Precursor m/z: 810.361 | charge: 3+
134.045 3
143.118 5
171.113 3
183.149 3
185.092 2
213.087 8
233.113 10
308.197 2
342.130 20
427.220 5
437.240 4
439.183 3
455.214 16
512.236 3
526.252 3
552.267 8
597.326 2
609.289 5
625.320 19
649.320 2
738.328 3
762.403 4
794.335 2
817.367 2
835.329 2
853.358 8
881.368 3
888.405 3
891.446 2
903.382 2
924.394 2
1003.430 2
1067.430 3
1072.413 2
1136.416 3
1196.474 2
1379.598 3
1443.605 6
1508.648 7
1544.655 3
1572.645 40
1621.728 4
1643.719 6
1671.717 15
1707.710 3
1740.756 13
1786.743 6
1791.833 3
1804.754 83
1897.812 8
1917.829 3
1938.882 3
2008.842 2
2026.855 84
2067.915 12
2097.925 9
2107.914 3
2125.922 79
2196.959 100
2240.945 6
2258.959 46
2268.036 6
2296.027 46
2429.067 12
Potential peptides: {"AVPDEIPPLEGDEDASRM[Oxidation]EEVD": 0.99}
Theoretical neutral mass: 2428.0588 Da | Intensity explained: 60% | Bonds covered: 13 of 21 | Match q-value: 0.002
Ions assigned: 134.045 is y1+ | 233.113 is y2+ | 794.335 is y6+ | 881.368 is y7+ | 1067.430 is y9+ | 1196.474 is y10+ | 1707.710 is y15+ | 1804.754 is y16+ | 1917.829 is y17+ | 2258.959 is y20+ | 171.113 is b2+ | 512.236 is b5+ | 625.320 is b6+ | 1791.833 is b17+ | 1938.882 is b18+ | 2067.915 is b19+ | 2196.959 is b20+ | 2296.027 is b21+ | 817.367 is y7-CH4SO+ | 888.405 is y8-CH4SO+ | 1003.430 is y9-CH4SO+ | 1740.756 is y16-CH4SO+ | 1786.743 is y16-H2O+ | 2240.945 is y20-H2O+ | 143.118 is a2+ | 597.326 is a6+ | 2268.036 is a21+ | 2429.067 is prec+ | 185.092 is internal-PD-CO | 213.087 is internal-PD | 308.197 is internal-IPP | 342.130 is internal-PDE | 437.240 is internal-EIPP | 455.214 is internal-PDEI | 552.267 is internal-PDEIP | 609.289 is internal-PPLEGD | 649.320 is internal-PDEIPP

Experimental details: Sample source (organism): Homo sapiens. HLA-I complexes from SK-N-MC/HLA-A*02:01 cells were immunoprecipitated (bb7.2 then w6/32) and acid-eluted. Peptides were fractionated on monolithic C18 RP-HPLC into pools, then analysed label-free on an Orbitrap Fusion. Sample conditions: run type: fraction series; strain: SK-N-MC expressing HLA-A*02:01; material: cells; health: Ewing sarcoma; treatment: untreated; extract: HLA class I peptides (bb7.2 immunoprecipitation); fraction: 2. No protease was added before measurement. The measurements were made on Orbitrap Fusion.